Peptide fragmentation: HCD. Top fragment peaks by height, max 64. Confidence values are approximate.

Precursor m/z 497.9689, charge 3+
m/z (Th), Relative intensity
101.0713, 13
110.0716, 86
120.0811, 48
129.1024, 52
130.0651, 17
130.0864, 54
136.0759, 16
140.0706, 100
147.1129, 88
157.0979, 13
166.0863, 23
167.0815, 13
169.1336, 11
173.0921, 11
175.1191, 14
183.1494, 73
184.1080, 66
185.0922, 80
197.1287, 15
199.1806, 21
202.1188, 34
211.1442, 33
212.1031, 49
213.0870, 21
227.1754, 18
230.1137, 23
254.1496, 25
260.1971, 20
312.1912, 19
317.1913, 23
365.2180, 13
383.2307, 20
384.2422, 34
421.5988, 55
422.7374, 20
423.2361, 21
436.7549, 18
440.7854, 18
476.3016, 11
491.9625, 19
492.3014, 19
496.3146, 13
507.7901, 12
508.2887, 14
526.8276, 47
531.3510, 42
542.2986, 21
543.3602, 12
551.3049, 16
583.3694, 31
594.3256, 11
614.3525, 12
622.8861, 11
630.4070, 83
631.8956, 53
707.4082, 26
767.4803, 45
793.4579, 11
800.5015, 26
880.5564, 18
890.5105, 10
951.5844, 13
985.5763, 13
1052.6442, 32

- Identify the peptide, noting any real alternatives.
  QTPLTALHVASLIK
Confidence in the match: near certain

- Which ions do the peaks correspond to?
  y1 147.1129, immonium H 110.0716, PL-CO internal 183.1494, y12+++ 421.5988, y1-NH3 130.0864, y12++ 631.8956, y1-H2O 129.1024, b2-H2O 212.1031, y10++ 526.8276, y7 767.4803, y5 531.3510, a2 202.1188, y7++ 384.2422, PL internal 211.1442, y10 1052.6442, y11++ 583.3694, b7-H2O 707.4082, b2 230.1137, TALH internal 423.2361, LI-CO internal 199.1806, b2-NH3 213.0870, b8-H2O++ 422.7374, y2 260.1971, PLTA internal 383.2307, precursor-H2O+++ isotope 492.3014, precursor-H2O+++ 491.9625, TPL internal 312.1912, LI internal 227.1754, y8 880.5564, y8++ 440.7854, b11-H2O++ 551.3049, b10-H2O++ isotope 508.2887, a1 101.0713, PLTAL internal 496.3146, b10-H2O++ 507.7901, b6-H2O 594.3256, y9++ 476.3016, y12-H2O++ 622.8861, TA internal 173.0921